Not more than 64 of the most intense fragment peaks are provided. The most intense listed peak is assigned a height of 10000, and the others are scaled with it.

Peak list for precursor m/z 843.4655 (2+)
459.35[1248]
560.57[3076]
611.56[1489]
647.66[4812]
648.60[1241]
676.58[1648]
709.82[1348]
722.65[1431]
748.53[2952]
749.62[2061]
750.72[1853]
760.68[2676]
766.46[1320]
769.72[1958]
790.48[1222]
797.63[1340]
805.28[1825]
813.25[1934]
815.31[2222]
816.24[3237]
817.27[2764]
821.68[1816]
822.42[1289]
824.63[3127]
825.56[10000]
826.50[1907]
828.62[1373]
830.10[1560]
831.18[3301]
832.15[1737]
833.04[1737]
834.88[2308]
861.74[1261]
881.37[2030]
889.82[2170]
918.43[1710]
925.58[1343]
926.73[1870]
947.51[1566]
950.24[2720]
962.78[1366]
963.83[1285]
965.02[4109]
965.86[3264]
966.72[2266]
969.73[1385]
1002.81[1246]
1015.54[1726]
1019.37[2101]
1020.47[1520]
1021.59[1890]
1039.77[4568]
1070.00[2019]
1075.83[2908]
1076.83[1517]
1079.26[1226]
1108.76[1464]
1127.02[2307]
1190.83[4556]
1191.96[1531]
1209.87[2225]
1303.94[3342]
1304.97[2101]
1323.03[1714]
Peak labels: y5 (560.57); y6 +S (647.66); y7 +L (760.68); y8 +E (889.82); y9 +W (1075.83); y10 +D (1190.83); y11 +L (1303.94); b6 (611.56); b7 +W (797.63); b8 +E (926.73); b9 +L (1039.77); b10-H2O (1108.76); b11-H2O (1209.87); b12-H2O (1323.03); a7 (769.72); precursor-H2O^2+ (834.88); y6 M+1 (648.60); y9 M+1 (1076.83); y10 M+1 (1191.96); y11 M+1 (1304.97)
Rank 1: VLAVLDWELSTLGNR
P(correct): 0.99
Modifications: none
Chemical formula: C76H124N20O23
Precursor error: +1.0 ppm
Share of listed intensity explained: 34%
Backbone bonds with an ion: 7 of 14
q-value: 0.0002
Observed mass: 1684.916 Da
Residues whose order the peaks leave open: V1-V4, T11-R15

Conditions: This one is from Selaginella moellendorffii. Recorded for this sample: run type: fraction series; material: green tissue; extract: native protein extract, size exclusion chromatography; fraction: SEC fraction 06. Protein cleavage by trypsin. The mass spectrometer used for acquisition was Orbitrap Fusion Lumos. Expect fragment mass errors of up to 0.5 m/z.